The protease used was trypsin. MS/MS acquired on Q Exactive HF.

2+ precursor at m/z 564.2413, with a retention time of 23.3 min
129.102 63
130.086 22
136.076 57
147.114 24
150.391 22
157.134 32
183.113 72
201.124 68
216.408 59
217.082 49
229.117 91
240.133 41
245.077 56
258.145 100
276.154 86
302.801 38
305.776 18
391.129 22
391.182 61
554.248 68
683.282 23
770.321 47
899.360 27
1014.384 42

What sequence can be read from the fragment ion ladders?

With m/z 564.2413 and charge 2+, the precursor has a neutral mass of 1126.468 Da.

From a start of water plus a proton (19.018), the y ions read from the C-terminal end:
y1 147.114: +128.096 = K
y2 276.154: +129.040 = E
y3 391.182: +115.028 = D
y4 554.248: +163.066 = Y
y5 683.282: +129.034 = E
y6 770.321: +87.039 = S
y7 899.360: +129.039 = E
y8 1014.384: +115.024 = D
From the final y ion to the full peptide (MH+): 113.09 = L/I

Calculated mass 1126.467 Da; matched peptide LDESEYDEK. Telling L from I takes more than these masses.

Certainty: confident, 99%
Peak labels: 258.15 [y2-H2O], 229.12 [b2], 276.15 [y2], 201.12 [a2], 554.25 [y4], 129.10 [y1-H2O], 391.18 [y3], 136.08 [imm. Y], 245.08 [internal-DE], 217.08 [internal-ES], 770.32 [y6], 1014.38 [y8], 899.36 [y7], 147.11 [y1], 683.28 [y5], 130.09 [y1-NH3]